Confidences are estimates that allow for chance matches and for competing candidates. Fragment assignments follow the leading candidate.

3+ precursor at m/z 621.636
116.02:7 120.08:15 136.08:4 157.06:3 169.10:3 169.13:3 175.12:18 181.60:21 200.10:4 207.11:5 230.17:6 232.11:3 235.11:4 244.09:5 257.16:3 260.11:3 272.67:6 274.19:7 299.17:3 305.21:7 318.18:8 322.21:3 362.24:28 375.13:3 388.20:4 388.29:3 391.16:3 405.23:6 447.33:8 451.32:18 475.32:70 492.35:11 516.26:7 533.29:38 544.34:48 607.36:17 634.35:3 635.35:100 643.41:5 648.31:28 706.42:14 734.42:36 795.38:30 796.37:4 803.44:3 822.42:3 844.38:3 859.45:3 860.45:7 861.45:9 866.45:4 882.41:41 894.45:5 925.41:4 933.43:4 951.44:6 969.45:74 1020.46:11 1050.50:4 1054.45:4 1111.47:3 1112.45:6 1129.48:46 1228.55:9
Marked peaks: 120.08: F immonium | 175.12: y1 | 207.11: internal SF-CO | 232.11: internal C[Carbamidomethyl]V-CO | 235.11: internal SF | 244.09: internal DQ | 257.16: y2-NH3 | 260.11: internal C[Carbamidomethyl]V | 274.19: y2 | 305.21: tag ion | 362.24: b1 | 375.13: internal DQM | 388.20: y3-NH3 | 391.16: internal FDQ | 405.23: y3 | 447.33: a2 | 475.32: b2 | 516.26: y4-NH3 | 533.29: y4 | 607.36: a3 | 635.35: b3 | 648.31: y5 | 706.42: a4 | 734.42: b4 | 795.38: y6 | 866.45: a5 | 882.41: y7 | 894.45: b5 | 951.44: y8-H2O | 969.45: y8 | 1050.50: b7-H2O | 1111.47: y9-H2O | 1112.45: y9-NH3 | 1129.48: y9 | 1228.55: y10
Candidate: [TMTpro]-GLC[Carbamidomethyl]VC[Carbamidomethyl]SSFDQMVR (confidence 0.99)
Monoisotopic mass: 1861.8810 Da
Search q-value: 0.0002
Protein's organism: Mus musculus
Stretches of unproven order: none

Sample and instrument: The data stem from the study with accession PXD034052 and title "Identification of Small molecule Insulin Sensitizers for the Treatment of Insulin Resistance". Sample from Mus musculus. Experimental condition: multiplex: pooled TMTpro-16plex channels of mixed experimental conditions. Proteins were digested with trypsin. Instrument: Orbitrap Eclipse (fragmentation by HCD).